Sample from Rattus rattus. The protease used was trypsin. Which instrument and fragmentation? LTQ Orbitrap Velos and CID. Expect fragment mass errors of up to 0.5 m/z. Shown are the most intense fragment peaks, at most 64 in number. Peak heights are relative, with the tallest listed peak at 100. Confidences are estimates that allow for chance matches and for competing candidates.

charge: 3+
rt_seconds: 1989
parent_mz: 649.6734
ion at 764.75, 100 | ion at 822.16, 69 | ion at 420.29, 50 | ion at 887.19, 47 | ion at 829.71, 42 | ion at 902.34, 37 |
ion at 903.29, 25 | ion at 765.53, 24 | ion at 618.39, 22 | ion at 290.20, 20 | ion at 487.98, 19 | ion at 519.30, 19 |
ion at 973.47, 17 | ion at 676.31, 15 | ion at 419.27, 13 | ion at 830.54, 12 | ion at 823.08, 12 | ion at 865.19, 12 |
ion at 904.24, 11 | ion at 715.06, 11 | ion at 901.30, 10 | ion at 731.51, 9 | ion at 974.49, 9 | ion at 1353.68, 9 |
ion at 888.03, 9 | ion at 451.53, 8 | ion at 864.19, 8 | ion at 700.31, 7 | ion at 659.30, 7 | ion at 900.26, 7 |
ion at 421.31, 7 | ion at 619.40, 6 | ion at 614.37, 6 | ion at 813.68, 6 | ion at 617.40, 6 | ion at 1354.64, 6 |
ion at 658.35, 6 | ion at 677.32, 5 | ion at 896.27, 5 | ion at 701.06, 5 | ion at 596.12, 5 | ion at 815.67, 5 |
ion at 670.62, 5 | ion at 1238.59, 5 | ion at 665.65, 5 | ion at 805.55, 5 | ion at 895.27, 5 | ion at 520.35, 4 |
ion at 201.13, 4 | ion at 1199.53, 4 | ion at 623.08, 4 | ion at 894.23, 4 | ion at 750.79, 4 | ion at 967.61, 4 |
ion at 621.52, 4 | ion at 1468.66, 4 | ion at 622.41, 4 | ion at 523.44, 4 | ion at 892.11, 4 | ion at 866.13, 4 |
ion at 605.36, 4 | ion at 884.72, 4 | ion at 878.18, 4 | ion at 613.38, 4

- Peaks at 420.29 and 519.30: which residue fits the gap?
  A difference of 99.01 is observed; it matches valine (V), residue mass 99.07.

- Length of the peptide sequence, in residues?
  Residue count: 14.

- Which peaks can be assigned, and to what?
  y2 +DR (290.20), y3 +E (419.27), y5 +QE (676.31), y7 +PE (902.34), y7^2+ (451.53), y8 +A (973.47), y12^2+ (715.06), b1 +[iTRAQ8plex]-D (420.29), b2 +V (519.30), b3 +V (618.39), b4 +L (731.51), b6^2+ +SR (487.98), b7^2+ +A (523.44), b12^2+ (829.71), b13^2+ +D (887.19), y5-18 (658.35), y5-17 (659.30), y10-17 (1199.53), y13^2+ or b11^2+ (764.75), b1 13C (421.31), b2 13C (520.35), b3 13C (619.40), y5 13C (677.32), y7 13C (903.29), y8 13C (974.49)

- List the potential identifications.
  [iTRAQ8plex]-DVVLSRAPEQEEDR
Confidence: very strong, 99%

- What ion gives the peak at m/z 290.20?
  The ion observed at m/z 290.20 is y2. It represents the last 2 residues (DR), charge 1+.